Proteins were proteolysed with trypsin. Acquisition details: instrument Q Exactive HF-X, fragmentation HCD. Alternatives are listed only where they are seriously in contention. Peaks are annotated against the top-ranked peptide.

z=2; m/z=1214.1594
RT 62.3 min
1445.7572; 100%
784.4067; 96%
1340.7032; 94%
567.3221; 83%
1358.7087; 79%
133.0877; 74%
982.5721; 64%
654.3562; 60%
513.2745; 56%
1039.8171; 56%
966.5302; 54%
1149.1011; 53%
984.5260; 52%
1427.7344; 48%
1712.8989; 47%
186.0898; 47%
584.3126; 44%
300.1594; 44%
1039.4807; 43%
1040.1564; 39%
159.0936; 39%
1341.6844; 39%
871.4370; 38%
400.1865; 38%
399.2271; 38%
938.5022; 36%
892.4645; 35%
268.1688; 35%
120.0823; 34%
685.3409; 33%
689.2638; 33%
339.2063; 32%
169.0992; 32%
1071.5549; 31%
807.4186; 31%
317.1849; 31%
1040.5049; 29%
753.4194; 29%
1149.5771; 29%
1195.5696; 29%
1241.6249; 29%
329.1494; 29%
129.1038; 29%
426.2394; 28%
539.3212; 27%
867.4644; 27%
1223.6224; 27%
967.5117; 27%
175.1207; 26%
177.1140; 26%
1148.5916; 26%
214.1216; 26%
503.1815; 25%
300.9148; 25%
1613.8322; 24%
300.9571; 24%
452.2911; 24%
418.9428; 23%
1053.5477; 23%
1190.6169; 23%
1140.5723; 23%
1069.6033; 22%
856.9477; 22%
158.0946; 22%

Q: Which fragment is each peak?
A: 317.1849: y3, 982.5721: y10, 1069.6033: y11, 685.3409: b6, 784.4067: b7, 871.4370: b8, 984.5260: b9, 1071.5549: b10, 1358.7087: b13, 1445.7572: b14, 1613.8322: b16, 807.4186: b16++, 1712.8989: b17, 856.9477: b17++, 892.4645: b18++, 1148.5916: b23++, 300.1594: y3-NH3, 399.2271: y4-NH3, 513.2745: y5-H2O, 1053.5477: b10-H2O, 1140.5723: b11-H2O, 1241.6249: b12-H2O, 1340.7032: b13-H2O, 1427.7344: b14-H2O, 129.1038: a2, 158.0946: int(NA-CO), 169.0992: int(PA), 186.0898: int(NA), 214.1216: int(VN), 268.1688: int(PAV), 329.1494: int(DVN), 339.2063: int(PAVA), 400.1865: int(DVNA), 452.2911: int(PAVAL), 567.3221: int(PAVALD), 1149.1011: b23++ 13C

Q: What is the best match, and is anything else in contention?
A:
* GVYVEHVSISSTVSPAVALDVNAL: very high, 99%